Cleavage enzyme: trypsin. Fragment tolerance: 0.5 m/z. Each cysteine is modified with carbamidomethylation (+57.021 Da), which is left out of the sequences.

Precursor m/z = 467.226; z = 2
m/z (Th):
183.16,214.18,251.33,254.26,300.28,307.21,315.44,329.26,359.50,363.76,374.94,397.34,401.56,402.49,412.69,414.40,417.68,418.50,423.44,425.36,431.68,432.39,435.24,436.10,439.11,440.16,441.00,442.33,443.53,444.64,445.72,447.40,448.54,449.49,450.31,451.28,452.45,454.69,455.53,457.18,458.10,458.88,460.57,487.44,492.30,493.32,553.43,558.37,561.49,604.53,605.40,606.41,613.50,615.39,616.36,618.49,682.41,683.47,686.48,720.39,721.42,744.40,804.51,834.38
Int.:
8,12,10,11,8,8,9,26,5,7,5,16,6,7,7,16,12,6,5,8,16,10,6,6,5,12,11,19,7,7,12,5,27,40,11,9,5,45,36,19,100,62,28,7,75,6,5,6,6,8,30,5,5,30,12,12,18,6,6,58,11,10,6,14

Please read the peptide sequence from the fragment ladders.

The precursor is at m/z 467.226, its charge is 2+, and its neutral mass is 932.437 Da.

y-ion ladder, read starting at the C-terminus, from H2O plus a proton (19.018):
y2 307.21: +288.19 = a mass that would fit C(+57.02) + K/Q
y3 435.24: +128.03 = K/Q
y4 492.30: +57.06 = G
y5 605.40: +113.10 = L/I
y6 720.39: +114.99 = D
y7 834.38: +113.99 = N
Beyond the last y ion, up to the whole peptide (MH+): 99.06 = V

The b-ion series, read from the N-terminus, with a start of 1.007 (one proton):
b2 214.18: +213.17 = a mass that would fit G + R, or N + V
b3 329.26: +115.08 = D
b4 442.33: +113.07 = L/I

Combined: VNDLG(K/Q)[288.19]. These steps give only the mass of each gap. Leu and Ile weigh the same, so both are written L.

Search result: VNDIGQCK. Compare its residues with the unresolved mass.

288.19 = C(cam)K (calculated 288.126)
Whole peptide: calculated 932.439 Da, measured 932.437.

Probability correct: 0.99
Fragment matches:
  458.10 prec-H2O 2+
  492.30 y4
  720.39 y6
  605.40 y5
  329.26 b3
  442.33 b4
  834.38 y7
  214.18 b2
  721.42 y6 isotope
  307.21 y2
  425.36 b4-NH3
  443.53 b4 isotope
  435.24 y3
  493.32 y4 isotope
  606.41 y5 isotope